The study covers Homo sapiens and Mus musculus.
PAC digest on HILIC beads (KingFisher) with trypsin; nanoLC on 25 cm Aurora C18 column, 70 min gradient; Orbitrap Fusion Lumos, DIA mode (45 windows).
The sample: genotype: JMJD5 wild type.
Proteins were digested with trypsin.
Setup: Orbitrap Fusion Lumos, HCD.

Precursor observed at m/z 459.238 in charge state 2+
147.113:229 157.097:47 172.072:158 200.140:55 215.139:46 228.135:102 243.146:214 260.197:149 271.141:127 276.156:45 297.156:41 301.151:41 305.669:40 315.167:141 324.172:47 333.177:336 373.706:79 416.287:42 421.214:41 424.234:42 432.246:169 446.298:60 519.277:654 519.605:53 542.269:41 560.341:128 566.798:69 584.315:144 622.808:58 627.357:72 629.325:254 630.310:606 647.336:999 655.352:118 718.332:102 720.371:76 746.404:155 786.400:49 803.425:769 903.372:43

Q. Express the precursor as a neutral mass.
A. 916.461 Da [(m/z − 1.00728) × 2].

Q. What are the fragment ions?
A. [(147.113, "y1 +K"), (276.156, "y2 +E"), (333.177, "y3 +G"), (432.246, "y4 +V"), (519.277, "y5 +S"), (647.336, "y6 +Q"), (324.172, "y6(2+)"), (746.404, "y7 +V"), (373.706, "y7(2+)"), (803.425, "y8 +G"), (172.072, "b2 +(carb)-AG"), (271.141, "b3 +V"), (315.167, "y3-H2O"), (629.325, "y6-H2O"), (630.310, "y6-NH3"), (786.400, "y8-NH3"), (243.146, "a3"), (157.097, "internal-GV"), (200.140, "internal-VQ-CO"), (228.135, "internal-VQ")]

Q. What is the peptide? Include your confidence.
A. (carb)-AGVQSVGEK (good)

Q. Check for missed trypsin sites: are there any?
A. The peptide contains none.